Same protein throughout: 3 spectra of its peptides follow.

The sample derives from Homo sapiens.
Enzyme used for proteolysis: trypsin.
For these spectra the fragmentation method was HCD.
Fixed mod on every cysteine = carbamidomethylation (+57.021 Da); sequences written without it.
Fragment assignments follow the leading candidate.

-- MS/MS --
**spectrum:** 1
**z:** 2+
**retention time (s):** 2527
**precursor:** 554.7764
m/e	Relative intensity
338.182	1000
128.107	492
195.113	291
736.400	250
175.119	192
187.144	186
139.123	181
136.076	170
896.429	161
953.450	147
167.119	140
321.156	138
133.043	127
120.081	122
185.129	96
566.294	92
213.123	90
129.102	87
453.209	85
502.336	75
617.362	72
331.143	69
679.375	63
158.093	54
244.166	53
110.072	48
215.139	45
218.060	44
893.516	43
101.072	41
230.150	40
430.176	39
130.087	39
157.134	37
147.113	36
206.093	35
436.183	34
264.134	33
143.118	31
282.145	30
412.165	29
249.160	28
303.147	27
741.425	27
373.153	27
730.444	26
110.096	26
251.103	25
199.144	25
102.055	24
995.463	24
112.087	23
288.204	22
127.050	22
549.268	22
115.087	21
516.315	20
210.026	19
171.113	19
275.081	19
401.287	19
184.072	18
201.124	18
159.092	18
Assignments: y(1) = 175.119, y(2) = 338.182, y(3) = 453.209, y(4) = 566.294, y(5) = 679.375, y(6) = 736.400, y(7) = 896.429, y(8) = 953.450, b(2) = 213.123, b(3) = 373.153, b(4) = 430.176, y(1)-NH3 = 158.093, y(2)-NH3 = 321.156, y(3)-NH3 = 436.183, y(4)-NH3 = 549.268, b(2)-H2O = 195.113, b(4)-H2O = 412.165, a(1) = 128.107, a(2) = 185.129, int(GL-CO) = 143.118, int(GL) = 171.113, int(GC) = 218.060, int(GCG) = 275.081, int(CGL) = 331.143, Imm-R-NH3 = 112.087, Imm-C(cam) = 133.043, Imm-Y = 136.076
Peptide: [+42.0106]-LGCGLLDYR
Posterior probability: 99%

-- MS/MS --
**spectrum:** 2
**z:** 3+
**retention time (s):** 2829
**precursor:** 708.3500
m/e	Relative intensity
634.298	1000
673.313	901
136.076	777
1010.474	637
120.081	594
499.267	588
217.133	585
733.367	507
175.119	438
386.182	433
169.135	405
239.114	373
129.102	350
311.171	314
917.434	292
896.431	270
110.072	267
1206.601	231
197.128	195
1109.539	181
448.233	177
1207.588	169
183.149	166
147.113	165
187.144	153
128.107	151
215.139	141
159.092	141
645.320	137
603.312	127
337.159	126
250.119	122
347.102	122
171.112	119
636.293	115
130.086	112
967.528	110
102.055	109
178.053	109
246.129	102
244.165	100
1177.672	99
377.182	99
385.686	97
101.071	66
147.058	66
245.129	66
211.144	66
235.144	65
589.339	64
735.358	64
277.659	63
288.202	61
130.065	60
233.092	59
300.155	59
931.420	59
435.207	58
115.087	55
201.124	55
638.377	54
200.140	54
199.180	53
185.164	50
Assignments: y(1) = 175.119, y(2) = 288.202, y(3) = 448.233, y(5) = 634.298, y(6) = 733.367, y(7) = 896.431, y(8) = 1010.474, y(9) = 1109.539, y(10) = 1206.601, b(5) = 673.313, b(5)²⁺ = 337.159, b(6)²⁺ = 385.686, b(7) = 917.434, a(5) = 645.320, int(PV-CO) = 169.135, int(PV) = 197.128, int(PF-CO) = 217.133, int(PF) = 245.129, int(PVN) = 311.171, int(GEC) = 347.102, int(VNY) = 377.182, Imm-E = 102.055, Imm-H = 110.072, Imm-F = 120.081, Imm-Y = 136.076
Peptide: [+43.0058]-THFLMPFPVNYVGECIR
Posterior probability: 90%

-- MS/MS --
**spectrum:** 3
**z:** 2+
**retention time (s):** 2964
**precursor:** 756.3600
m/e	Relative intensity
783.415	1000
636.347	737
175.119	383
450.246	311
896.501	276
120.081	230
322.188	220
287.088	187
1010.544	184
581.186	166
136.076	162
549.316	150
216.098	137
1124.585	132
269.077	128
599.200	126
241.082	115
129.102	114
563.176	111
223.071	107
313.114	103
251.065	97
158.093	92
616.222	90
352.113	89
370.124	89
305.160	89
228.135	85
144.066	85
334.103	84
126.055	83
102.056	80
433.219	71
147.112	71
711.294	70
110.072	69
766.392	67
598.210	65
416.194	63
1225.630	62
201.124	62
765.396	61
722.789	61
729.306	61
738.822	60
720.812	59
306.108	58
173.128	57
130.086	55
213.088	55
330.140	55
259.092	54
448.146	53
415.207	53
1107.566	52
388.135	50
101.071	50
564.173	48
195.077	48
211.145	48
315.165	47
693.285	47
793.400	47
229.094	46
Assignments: y(1) = 175.119, y(2) = 322.188, y(3) = 450.246, y(4) = 549.316, y(5) = 636.347, y(6) = 783.415, y(7) = 896.501, y(8) = 1010.544, y(9) = 1124.585, y(10) = 1225.630, b(2) = 287.088, b(3) = 388.135, b(5) = 616.222, b(6) = 729.306, y(1)-NH3 = 158.093, y(2)-NH3 = 305.160, y(3)-NH3 = 433.219, y(6)-NH3 = 766.392, y(9)-NH3 = 1107.566, b(2)-H2O = 269.077, b(3)-H2O = 370.124, b(5)-H2O = 598.210, b(5)-NH3 = 599.200, b(6)-H2O = 711.294, a(1) = 144.066, a(2) = 259.092, int(TN) = 216.098, int(NL) = 228.135, int(NN) = 229.094, int(SVQ) = 315.165, int(TNN) = 330.140, Imm-Q = 101.071, Imm-E = 102.056, Imm-F = 120.081
Peptide: [+42.0106]-EDTNNLFSVQFR
Posterior probability: 99%

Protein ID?
Presequence protease, mitochondrial (PITRM1, Q5JRX3).

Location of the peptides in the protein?
EDTNNLFSVQFR (82-93), LGCGLLDYR (625-633), THFLMPFPVNYVGECIR (855-871).

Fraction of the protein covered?
38 of its 1037 residues (4%).